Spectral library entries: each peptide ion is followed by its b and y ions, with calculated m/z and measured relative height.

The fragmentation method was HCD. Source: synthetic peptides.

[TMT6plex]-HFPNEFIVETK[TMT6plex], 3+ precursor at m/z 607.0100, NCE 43
<pre>
> 257.6524 7 [b2^2]
> 306.1788 5 [b3^2]
> 363.2003 49 [b4^2]
> 367.2291 71 [b1]
> 376.2757 33 [y1]
> 427.7216 70 [b5^2]
> 477.3234 56 [y2]
> 501.2558 9 [b6^2]
> 514.2975 100 [b2]
> 606.3660 47 [y3]
> 611.3503 1 [b3]
> 705.4344 39 [y4]
> 725.3932 13 [b4]
> 818.5185 7 [y5]
> 854.4358 22 [b5]
> 1001.5042 8 [b6]
</pre>

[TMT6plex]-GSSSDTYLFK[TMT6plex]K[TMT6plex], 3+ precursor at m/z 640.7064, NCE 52
<pre>
> 287.1917 33 [b1]
> 374.2237 27 [b2]
> 376.2757 52 [y1]
> 461.2557 19 [b3]
> 548.2878 14 [b4]
> 663.3147 100 [b5]
> 733.5336 4 [y2]
> 764.3624 27 [b6]
> 880.6021 1 [y3]
> 927.4257 14 [b7]
> 993.6861 1 [y4]
> 1040.5098 4 [b8]
> 1187.5781 1 [b9]
</pre>

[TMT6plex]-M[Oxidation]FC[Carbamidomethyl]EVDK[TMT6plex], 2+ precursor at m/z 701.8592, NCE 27
<pre>
> 376.2757 100 [y1]
> 377.2056 26 [b1]
> 491.3027 13 [y2]
> 524.2740 7 [b2]
> 590.3711 13 [y3]
> 684.3047 5 [b3]
> 719.4137 8 [y4]
> 813.3473 8 [b4]
> 879.4443 9 [y5]
> 912.4156 3 [b5]
> 1026.5127 16 [y6]
> 1027.4426 27 [b6]
</pre>

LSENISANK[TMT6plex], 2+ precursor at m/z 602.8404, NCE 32
<pre>
> 201.1234 5 [b2]
> 324.6975 1 [y4^2]
> 330.1660 1 [b3]
> 376.2757 10 [y1]
> 381.2396 1 [y5^2]
> 444.2089 18 [b4]
> 490.3187 25 [y2]
> 557.2930 6 [b5]
> 561.3558 28 [y3]
> 648.3878 100 [y4]
> 761.4719 13 [y5]
> 875.5148 7 [y6]
</pre>

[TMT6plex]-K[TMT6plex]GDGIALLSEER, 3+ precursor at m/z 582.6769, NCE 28
<pre>
> 175.1190 25 [y1]
> 294.2177 4 [b1^2]
> 304.1616 64 [y2]
> 322.7284 1 [b2^2]
> 380.2419 100 [b3^2]
> 408.7526 8 [b4^2]
> 433.2041 1 [y3]
> 465.2946 22 [b5^2]
> 500.8132 24 [b6^2]
> 520.2361 5 [y4]
> 557.3552 38 [b7^2]
> 613.8973 33 [b8^2]
> 633.3203 7 [y5]
> 657.4133 15 [b9^2]
> 721.9346 48 [b10^2]
> 746.4043 5 [y6]
> 786.4559 18 [b11^2]
> 817.4414 7 [y7]
> 929.5820 1 [b5]
> 930.5255 1 [y8]
> 987.5469 19 [y9]
> 1000.6191 1 [b6]
> 1159.5953 2 [y11]
</pre>